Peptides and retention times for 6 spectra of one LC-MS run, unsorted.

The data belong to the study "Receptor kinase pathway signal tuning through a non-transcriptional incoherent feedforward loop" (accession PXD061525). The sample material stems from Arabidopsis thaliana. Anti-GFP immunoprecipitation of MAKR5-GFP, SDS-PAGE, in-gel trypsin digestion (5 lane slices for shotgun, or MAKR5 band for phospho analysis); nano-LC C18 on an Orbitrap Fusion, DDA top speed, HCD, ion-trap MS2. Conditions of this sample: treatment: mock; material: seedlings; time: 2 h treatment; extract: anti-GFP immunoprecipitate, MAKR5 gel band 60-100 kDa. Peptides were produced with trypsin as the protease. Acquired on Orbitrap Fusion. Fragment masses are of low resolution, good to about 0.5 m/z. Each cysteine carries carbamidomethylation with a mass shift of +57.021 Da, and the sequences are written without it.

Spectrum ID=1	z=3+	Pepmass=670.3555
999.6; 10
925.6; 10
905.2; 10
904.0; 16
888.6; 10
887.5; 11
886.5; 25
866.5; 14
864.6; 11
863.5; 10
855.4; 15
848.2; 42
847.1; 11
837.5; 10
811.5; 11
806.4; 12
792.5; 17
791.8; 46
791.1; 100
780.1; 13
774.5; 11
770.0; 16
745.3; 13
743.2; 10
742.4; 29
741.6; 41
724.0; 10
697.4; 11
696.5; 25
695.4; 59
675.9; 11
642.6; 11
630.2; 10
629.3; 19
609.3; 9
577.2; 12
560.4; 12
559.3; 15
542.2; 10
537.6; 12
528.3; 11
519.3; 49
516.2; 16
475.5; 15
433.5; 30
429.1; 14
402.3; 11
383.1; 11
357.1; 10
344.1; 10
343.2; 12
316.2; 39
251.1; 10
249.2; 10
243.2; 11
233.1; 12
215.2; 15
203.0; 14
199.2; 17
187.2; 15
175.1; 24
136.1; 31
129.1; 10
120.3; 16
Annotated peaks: {"175.1": "y1 +R", "695.4": "y5", "519.3": "y8²⁺ +ARD", "577.2": "y9²⁺ +D", "675.9": "y11²⁺ +VV", "741.6": "y12²⁺ +M", "791.1": "y13²⁺ +V", "904.0": "y15²⁺ +LI", "203.0": "b2 +SD", "316.2": "b3 +L", "528.3": "b5 +IV", "792.5": "y6-H2O", "429.1": "b4 or b8²⁺", "120.3": "imm. F", "136.1": "imm. Y", "696.5": "y5 M+1"}
Possible identities:
1. SDLIVMVVDARDPLFYR (0.99)
Recorded at 47.2 min

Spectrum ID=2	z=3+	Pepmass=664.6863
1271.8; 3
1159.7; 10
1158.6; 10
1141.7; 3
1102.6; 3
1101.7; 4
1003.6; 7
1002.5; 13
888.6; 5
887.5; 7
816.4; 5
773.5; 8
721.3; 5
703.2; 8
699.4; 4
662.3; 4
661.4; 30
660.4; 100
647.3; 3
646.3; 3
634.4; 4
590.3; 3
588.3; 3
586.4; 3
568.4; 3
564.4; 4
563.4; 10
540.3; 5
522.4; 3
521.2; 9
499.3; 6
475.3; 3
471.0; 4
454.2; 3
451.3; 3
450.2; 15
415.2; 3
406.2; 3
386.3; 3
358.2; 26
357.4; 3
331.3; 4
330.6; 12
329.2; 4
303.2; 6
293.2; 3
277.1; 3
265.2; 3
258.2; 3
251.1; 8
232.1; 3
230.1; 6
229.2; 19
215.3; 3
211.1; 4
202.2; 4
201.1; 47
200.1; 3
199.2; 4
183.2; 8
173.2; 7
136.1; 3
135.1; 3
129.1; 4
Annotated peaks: {"232.1": "y2 +GR", "303.2": "y3 +A", "450.2": "y4 +F", "563.4": "y5 +L", "660.4": "y6 +P", "330.6": "y6²⁺", "773.5": "y7 +L", "887.5": "y8 +N", "1002.5": "y9 +D", "1101.7": "y10 +V", "1158.6": "y11 +G", "1271.8": "y12 +I", "229.2": "b2 +DI", "358.2": "b3 +E", "521.2": "b4 +Y", "634.4": "b5 +L", "721.3": "b6 +S", "1141.7": "y11-NH3", "211.1": "b2-H2O", "816.4": "b7-H2O", "201.1": "a2", "136.1": "imm. Y", "451.3": "y4 M+1", "564.4": "y5 M+1", "661.4": "y6 M+1", "888.6": "y8 M+1", "1003.6": "y9 M+1", "1102.6": "y10 M+1"}
Possible identities:
1. DIEYLSIGVDNLPLFAGR (0.99)
Recorded at 49.7 min

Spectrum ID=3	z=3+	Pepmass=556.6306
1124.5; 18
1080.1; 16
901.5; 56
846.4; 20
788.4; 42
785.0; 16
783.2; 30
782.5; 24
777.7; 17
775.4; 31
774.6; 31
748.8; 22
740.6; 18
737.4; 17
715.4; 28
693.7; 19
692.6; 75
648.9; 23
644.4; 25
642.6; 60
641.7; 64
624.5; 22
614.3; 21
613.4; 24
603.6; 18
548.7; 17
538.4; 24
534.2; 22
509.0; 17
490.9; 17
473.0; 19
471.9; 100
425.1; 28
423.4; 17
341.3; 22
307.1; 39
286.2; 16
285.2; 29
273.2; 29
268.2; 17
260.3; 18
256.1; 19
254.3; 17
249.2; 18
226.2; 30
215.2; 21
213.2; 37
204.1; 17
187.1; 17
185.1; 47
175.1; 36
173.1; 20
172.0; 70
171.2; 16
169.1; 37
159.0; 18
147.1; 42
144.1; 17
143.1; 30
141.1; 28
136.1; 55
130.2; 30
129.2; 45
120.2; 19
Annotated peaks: {"147.1": "y1 +K", "260.3": "y2 +L", "423.4": "y3 +Y", "613.4": "y10²⁺", "641.7": "y11²⁺ +G", "692.6": "y12²⁺ +T", "748.8": "y13²⁺ +L", "777.7": "y14²⁺ +G", "172.0": "b2 +NG", "285.2": "b3 +L", "129.2": "y1-H2O", "268.2": "b3-NH3", "425.1": "b5-H2O", "120.2": "imm. F", "136.1": "imm. Y"}
Possible identities:
1. NGLTGPLSDRFSYLK (0.99)
Recorded at 36.4 min

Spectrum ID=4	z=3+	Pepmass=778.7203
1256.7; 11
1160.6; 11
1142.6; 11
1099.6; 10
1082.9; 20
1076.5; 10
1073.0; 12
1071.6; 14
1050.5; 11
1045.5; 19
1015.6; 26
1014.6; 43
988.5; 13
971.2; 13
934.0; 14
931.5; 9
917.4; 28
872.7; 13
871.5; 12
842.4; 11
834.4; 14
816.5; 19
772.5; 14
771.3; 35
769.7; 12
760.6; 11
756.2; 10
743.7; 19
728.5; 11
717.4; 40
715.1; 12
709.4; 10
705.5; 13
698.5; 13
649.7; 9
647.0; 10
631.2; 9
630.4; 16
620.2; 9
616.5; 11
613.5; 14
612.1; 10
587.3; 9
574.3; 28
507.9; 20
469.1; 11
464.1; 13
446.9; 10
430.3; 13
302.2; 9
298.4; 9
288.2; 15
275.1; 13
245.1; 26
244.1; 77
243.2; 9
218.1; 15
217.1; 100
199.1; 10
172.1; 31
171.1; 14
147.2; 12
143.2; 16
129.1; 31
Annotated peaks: {"147.2": "y1 +K", "244.1": "y2 +P", "430.3": "y4 +AD", "717.4": "y6 +TW", "816.5": "y7 +V", "917.4": "y8 +T", "1014.6": "y9 +P", "507.9": "y9²⁺", "1256.7": "y12 +GNA", "1045.5": "y19²⁺", "709.4": "b13²⁺", "129.1": "y1-H2O", "931.5": "b8-H2O", "217.1": "a2", "616.5": "b11-H2O²⁺ or y5", "988.5": "b18²⁺ or y18²⁺", "1015.6": "y9 M+1"}
Possible identities:
1. MIDSNFKLEGNAPTVTWADPK (0.99)
Recorded at 38.1 min

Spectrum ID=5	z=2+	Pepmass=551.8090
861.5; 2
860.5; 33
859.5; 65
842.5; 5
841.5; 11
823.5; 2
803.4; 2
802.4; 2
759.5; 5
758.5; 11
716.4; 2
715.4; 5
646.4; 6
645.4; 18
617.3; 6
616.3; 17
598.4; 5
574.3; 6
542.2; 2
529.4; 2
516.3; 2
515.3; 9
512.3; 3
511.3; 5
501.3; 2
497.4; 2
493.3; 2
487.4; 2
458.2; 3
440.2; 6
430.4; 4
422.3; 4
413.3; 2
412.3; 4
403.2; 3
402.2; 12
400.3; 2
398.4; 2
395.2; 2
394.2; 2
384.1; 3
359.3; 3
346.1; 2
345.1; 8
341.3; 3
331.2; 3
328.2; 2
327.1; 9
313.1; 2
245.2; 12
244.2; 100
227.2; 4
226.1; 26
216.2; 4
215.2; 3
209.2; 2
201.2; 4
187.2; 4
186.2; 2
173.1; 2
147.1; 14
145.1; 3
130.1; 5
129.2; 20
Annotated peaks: {"147.1": "y1 +K", "616.3": "y5", "859.5": "y7 +SR", "487.4": "b4", "412.3": "y4-H2O", "598.4": "y5-H2O", "216.2": "a2", "645.4": "a5", "129.2": "a1 or y1-H2O", "226.1": "b2-H2O or y2-H2O", "244.2": "y2 or b2", "841.5": "b7-H2O or y7-H2O", "617.3": "y5 M+1", "860.5": "y7 M+1"}
Possible identities:
1. RSSRWVSPK (0.85)
2. QSEILEQKK (0.10)
Recorded at 24.3 min

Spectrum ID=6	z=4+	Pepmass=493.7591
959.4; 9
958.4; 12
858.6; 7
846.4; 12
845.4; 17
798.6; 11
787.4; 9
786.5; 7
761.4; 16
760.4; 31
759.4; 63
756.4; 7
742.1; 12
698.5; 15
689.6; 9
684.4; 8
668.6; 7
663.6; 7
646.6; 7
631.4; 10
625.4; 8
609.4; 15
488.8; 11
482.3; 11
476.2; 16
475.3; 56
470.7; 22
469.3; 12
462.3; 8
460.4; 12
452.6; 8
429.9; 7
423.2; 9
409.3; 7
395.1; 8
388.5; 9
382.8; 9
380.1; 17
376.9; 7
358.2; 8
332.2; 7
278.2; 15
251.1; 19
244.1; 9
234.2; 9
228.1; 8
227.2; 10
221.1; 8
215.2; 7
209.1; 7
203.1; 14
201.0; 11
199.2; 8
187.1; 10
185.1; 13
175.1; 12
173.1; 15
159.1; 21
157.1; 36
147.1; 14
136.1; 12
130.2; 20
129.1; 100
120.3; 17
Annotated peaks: {"147.1": "y1 +K", "278.2": "y2 +M", "759.4": "y6", "858.6": "y7 +V", "429.9": "y7²⁺", "742.1": "y13²⁺", "958.4": "y17²⁺", "157.1": "b2 +GV", "244.1": "b3 +S", "129.1": "a2 or y1-H2O", "120.3": "imm. F", "760.4": "y6 M+1"}
Possible identities:
1. GVSDMGVHAFIVPIRDMK (0.99)
Recorded at 37.2 min